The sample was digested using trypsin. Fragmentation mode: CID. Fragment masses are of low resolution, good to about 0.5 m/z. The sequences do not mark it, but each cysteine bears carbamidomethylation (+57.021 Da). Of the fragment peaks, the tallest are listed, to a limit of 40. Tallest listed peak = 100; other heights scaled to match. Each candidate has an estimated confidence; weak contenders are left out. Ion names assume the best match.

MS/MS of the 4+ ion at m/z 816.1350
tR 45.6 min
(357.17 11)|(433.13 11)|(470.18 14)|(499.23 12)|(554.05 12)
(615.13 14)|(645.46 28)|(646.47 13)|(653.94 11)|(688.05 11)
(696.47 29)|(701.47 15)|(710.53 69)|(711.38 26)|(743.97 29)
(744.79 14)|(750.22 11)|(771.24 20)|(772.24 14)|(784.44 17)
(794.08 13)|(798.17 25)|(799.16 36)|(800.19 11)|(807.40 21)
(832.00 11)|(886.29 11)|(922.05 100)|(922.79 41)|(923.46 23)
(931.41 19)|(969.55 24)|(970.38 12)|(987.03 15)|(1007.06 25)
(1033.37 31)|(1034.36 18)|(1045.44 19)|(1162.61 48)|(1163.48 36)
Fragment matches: 357.17: y3+; 470.18: b4+; 615.13: y16+++; 645.46: y11++; 653.94: b10++; 710.53: b11++; 750.22: y6+; 771.24: b6+; 807.40: y7+; 886.29: b7+; 922.05: y16++; 987.03: b16++; 1033.37: y9+; 1034.36: y9+ M+1; 1045.44: y26+++
Peptide call: KPEDWDDKEYIPDPEDKKPEGYDDIPK 99%
PTMs: none
Molecular formula: C146H213N33O52
Calculated mass: 3260.5037 Da
Precursor mass error: +2.2 ppm
Explained intensity: 43%
Bonds covered: 11 of 26
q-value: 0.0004
Order not fixed by the main ion series: P2-D4, W5-D6, K8-Y10, P12-D16, P19-E20, Y22-D24, I25-K27